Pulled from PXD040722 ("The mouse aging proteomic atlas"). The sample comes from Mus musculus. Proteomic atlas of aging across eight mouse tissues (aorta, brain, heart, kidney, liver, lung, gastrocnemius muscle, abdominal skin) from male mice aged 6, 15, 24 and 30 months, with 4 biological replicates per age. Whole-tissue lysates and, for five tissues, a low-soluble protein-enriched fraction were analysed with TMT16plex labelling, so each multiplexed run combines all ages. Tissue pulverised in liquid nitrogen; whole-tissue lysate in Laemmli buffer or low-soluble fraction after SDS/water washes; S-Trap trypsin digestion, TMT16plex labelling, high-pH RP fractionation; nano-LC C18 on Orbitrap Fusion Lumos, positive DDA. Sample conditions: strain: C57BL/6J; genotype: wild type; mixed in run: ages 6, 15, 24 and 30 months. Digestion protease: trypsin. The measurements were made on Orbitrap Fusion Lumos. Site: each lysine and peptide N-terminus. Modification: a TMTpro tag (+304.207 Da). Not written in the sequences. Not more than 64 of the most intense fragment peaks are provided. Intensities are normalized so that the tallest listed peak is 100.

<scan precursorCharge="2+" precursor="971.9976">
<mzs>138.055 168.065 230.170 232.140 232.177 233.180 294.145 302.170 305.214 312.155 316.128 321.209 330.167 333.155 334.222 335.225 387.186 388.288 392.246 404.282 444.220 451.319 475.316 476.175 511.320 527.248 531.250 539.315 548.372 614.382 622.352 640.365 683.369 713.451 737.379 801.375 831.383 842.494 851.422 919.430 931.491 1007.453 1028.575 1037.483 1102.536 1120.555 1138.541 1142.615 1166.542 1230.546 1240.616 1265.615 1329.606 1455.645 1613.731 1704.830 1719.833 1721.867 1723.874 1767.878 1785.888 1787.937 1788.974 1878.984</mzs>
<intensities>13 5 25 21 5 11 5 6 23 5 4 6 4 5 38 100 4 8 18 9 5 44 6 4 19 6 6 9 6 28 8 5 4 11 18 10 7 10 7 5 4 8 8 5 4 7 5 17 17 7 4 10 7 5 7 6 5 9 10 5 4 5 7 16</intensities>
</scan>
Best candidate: SFM[Oxidation]N[Deamidated]NWEVYK
Confidence: confident
Runners-up: none close
Precursor mass error: +0.8 ppm; Backbone bonds with an ion: 8 of 9; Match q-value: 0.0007; From protein: ATP-dependent 6-phosphofructokinase, muscle type (Pfkm, P47857); Position in protein: 377-386; Observed mass: 1941.981 Da
Matched peaks: [(305.214, "tag ion"), (392.246, "b1"), (451.319, "y1"), (511.320, "a2"), (539.315, "b2"), (614.382, "y2"), (622.352, "b3-CH4SO"), (713.451, "y3"), (737.379, "b4-CH4SO"), (801.375, "b4"), (842.494, "y4"), (851.422, "b5-CH4SO"), (1028.575, "y5"), (1142.615, "y6"), (1166.542, "b7-CH4SO"), (1230.546, "b7"), (1240.616, "y7-NH3"), (1265.615, "b8-CH4SO"), (1329.606, "b8")]